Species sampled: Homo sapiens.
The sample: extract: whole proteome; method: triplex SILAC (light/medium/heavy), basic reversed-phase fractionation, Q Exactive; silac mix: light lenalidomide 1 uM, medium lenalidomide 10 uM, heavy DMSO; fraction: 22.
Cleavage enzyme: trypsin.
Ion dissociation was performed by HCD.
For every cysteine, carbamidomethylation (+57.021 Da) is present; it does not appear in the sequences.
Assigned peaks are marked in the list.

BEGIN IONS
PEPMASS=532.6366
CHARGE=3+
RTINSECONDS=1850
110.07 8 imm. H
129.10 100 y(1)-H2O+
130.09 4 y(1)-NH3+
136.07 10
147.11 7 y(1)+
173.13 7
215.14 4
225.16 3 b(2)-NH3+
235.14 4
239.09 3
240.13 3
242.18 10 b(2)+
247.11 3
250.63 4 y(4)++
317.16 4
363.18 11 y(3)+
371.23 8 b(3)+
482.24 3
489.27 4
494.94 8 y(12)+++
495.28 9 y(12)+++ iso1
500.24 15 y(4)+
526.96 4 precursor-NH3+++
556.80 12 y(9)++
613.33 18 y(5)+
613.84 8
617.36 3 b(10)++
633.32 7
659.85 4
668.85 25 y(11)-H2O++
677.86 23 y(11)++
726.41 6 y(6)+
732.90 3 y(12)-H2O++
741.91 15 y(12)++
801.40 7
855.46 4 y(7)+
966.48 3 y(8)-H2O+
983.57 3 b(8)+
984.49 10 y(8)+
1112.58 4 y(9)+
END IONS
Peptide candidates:
#1 LKEIKEELLHSEK (high)
Modifications: none | Backbone bonds with an ion: 11 of 12 | Protein match: Probable ATP-dependent RNA helicase DDX56 (DDX56, Q9NY93) | Protein's organism: Homo sapiens | Precursor neutral mass: 1594.888 Da